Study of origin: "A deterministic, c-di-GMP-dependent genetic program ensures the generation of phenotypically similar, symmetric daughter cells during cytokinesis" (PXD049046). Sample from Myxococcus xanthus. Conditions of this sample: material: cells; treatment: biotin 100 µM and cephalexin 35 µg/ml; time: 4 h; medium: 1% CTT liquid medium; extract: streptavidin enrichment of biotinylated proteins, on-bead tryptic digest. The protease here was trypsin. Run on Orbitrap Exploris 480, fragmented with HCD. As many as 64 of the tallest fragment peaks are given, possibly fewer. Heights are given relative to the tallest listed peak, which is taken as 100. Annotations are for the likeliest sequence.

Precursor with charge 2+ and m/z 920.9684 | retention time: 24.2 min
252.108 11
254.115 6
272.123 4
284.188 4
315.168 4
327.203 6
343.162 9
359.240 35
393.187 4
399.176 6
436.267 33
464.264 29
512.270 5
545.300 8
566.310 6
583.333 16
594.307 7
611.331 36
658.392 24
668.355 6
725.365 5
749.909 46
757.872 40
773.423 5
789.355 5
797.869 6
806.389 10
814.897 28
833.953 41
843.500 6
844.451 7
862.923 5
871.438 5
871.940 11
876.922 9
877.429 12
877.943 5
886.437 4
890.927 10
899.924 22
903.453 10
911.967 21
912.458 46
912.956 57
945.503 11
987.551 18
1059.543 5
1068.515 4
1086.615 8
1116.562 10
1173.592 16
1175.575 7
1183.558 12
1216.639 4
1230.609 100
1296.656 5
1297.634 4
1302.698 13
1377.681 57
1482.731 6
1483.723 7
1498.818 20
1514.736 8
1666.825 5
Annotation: 252.11 int NH | 327.20 b3 | 359.24 y3 | 399.18 int NHF | 436.27 a4 | 464.26 b4 | 545.30 y5 | 583.33 a5 | 594.31 b5-NH3 | 611.33 b5 | 658.39 y6 | 668.36 b6 | 725.37 b7 | 757.87 y15^2 | 773.42 y7 | 806.39 y16-NH3^2 | 814.90 y16^2 | 844.45 y8 | 862.92 y17-NH3^2 | 871.44 y17^2 | 911.97 precursor-H2O^2 | 912.46 precursor-NH3^2 | 912.96 precursor-NH3^2 M+1 | 945.50 y9 | 1059.54 y10 | 1068.52 b11 | 1116.56 y11 | 1173.59 y12 | 1183.56 b12 | 1230.61 y13 | 1296.66 b13 | 1377.68 y14 | 1514.74 y15 | 1666.83 b17
ID: VLNHFGGGNTADIADAIR
Assignment confidence: 99%
Elemental formula: C79H125N25O26
Calculated mass: 1839.9228 Da
Precursor mass error: -0.3 ppm
Intensity explained: 68%
Backbone bonds with an ion: 15 of 17
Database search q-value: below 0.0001
Measured neutral mass: 1839.922 Da
Order taken from the database: A14-D15, A16-I17